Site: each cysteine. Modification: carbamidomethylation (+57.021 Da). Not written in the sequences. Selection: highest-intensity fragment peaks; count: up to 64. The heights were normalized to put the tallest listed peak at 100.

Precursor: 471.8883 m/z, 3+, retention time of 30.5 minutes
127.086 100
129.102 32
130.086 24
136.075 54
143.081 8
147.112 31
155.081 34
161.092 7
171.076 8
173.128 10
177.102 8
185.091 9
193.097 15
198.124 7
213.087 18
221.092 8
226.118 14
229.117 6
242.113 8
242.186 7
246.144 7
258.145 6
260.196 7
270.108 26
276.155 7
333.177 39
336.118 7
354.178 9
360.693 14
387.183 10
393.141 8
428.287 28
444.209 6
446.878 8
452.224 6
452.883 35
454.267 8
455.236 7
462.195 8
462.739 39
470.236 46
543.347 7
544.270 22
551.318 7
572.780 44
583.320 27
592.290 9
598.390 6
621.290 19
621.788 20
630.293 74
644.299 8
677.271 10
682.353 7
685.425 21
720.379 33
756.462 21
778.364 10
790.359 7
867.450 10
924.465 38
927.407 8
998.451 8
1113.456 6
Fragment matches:
147.112: y1
276.155: y2
333.177: y3
470.236: y4
583.320: y5
720.379: y6
360.693: y6 2+
867.450: y7
924.465: y8
462.739: y8 2+
544.270: y9 2+
572.780: y10 2+
630.293: y11 2+
452.883: y12 3+
155.081: b2
270.108: b3
129.102: y1-H2O
130.086: y1-NH3
258.145: y2-H2O
452.224: y4-H2O
621.290: y11-H2O 2+
927.407: b9-NH3
127.086: a2
242.113: a3
185.091: internal PN[+0.9840]-CO
193.097: internal GY-CO
213.087: internal PN[+0.9840]
221.092: internal GY
336.118: internal N[+0.9840]GY
393.141: internal N[+0.9840]GYG
136.075: Y immonium
621.788: y11-H2O 2+ M+1
Peptide: GPN[+0.9840]GYGFHLHGEK [near certain, 99%]
Mods: deamidation on N3 | Calculated monoisotopic mass: 1412.6473 Da | Matched intensity: 74% | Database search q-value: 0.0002 | Protein: Na(+)/H(+) exchange regulatory cofactor NHE-RF1 (NHERF1, O14745) | Observed mass: 1412.643 Da | Order not shown by the fragments: none

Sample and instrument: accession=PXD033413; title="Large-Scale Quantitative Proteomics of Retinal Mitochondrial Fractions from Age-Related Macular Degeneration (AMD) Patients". Sample organism: Homo sapiens. The sample: material: retinal pigment epithelium, organelle-enriched fraction; clinical group: no AMD (Minnesota Grading System stage 1). Digest: trypsin. These spectra were measured on Orbitrap Fusion Lumos.